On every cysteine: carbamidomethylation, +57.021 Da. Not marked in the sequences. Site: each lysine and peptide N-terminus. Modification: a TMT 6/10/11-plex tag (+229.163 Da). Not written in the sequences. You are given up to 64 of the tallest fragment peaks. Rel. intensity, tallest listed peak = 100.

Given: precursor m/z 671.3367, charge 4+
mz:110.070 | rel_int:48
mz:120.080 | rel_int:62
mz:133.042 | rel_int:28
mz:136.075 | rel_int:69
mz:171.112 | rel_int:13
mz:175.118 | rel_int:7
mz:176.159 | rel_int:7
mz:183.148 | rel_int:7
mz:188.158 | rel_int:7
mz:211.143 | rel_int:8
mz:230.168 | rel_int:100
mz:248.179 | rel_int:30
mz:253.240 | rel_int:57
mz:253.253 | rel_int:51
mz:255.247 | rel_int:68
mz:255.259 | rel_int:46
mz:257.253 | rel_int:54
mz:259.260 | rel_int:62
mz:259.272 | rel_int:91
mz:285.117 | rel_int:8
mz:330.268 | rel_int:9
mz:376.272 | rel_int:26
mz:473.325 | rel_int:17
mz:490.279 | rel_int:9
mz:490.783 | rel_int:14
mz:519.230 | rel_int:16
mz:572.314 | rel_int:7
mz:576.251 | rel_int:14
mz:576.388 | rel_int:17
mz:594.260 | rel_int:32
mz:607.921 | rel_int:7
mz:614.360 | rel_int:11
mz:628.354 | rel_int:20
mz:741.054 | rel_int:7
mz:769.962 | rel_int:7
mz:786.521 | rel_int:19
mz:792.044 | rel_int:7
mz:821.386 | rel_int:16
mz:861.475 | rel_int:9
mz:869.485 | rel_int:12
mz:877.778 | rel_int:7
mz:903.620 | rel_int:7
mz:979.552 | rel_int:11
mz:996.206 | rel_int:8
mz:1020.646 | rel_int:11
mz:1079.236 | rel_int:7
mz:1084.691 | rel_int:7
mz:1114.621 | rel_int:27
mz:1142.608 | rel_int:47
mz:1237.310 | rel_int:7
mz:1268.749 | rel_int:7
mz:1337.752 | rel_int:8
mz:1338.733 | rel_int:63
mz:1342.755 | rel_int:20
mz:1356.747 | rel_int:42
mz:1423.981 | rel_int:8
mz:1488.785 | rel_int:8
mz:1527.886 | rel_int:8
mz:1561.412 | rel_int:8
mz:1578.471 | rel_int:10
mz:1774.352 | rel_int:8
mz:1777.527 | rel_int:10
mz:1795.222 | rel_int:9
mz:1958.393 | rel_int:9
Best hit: KDGYGYLTFCPTNLGTTCR 90%
Modified residues: only the fixed ones
Formula: C112[13C]8H186N28[15N]2O35S2
Precursor error: -6.3 ppm
Share of listed intensity explained: 39%
Cleavages seen: 7 of 18
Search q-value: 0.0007
From protein: Arginine kinase (MGAL_10B039074, A0A8B6G3L2)
Measured neutral mass: 2681.318 Da
Residues whose order the peaks leave open: K1-G5, F9-T12, N13-L14, G15-C18
Peaks accounted for:
ion	m/z
imm. F	120.080
imm. C(cam)	133.042
imm. Y	136.075
y1	175.118
whole tag	230.168
b5²⁺	490.279
y4-H2O	519.230
y5-H2O	576.251
y5	594.260
b7²⁺	628.354
y7	821.386
b5	979.552
a6	1114.621
b6	1142.608
b8-H2O	1338.733
b8	1356.747

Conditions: The material is from Mytilus galloprovincialis. Conditions of this sample: material: oocytes; multiplexed conditions: seawater control, DMSO 1.5 M, ethylene glycol 1.5 M, each cryoprotectant with flash freezing or monitored slow freezing; fraction: 7. Peptides were generated by digestion with trypsin. Acquisition was done on LTQ Orbitrap Elite.